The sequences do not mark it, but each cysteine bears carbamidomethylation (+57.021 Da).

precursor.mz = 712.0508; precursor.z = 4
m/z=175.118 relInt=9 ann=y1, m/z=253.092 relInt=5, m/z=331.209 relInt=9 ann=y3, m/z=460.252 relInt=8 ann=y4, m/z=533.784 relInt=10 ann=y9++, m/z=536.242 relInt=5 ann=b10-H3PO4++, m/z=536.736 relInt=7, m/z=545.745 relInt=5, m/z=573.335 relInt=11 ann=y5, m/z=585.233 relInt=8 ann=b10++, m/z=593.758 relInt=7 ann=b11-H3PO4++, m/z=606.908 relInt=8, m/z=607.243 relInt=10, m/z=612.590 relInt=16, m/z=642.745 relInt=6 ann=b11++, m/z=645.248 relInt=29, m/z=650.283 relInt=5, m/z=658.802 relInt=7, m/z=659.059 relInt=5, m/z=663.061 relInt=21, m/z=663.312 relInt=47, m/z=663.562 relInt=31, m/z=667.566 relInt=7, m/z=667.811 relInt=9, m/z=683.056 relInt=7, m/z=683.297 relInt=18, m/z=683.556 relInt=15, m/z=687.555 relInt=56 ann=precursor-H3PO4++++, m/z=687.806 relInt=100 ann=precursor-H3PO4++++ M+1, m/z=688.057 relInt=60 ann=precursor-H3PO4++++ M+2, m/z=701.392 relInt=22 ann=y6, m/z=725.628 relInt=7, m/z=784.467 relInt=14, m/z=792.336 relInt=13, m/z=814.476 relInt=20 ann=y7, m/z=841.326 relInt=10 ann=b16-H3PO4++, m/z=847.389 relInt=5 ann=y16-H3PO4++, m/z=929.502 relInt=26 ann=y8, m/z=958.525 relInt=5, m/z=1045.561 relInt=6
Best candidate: RTGESARS(ph)EDDAAS(ph)GEHDIQIEGVR, 35%; RTGES(ph)ARSEDDAAS(ph)GEHDIQIEGVR, 30%; RT(ph)GESARSEDDAAS(ph)GEHDIQIEGVR, 25%
These differ only in where the modification sits.
From protein: Synaptic vesicle 2-related protein (Svop, Q8BFT9) | Location: 18-42 | Species: Mus musculus | Neutral mass: 2844.174 Da

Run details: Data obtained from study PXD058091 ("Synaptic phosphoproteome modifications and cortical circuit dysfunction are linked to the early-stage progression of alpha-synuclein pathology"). The sample under study is from Mus musculus. Recorded for this sample: strain: C57; material: sensorimotor cortex homogenate; treatment: alpha-synuclein preformed fibrils; time: 3 months post-injection; extract: phosphopeptide enrichment (PolyMAC). The digesting enzyme was trypsin. Instrument: Orbitrap Fusion Lumos (fragmentation by HCD).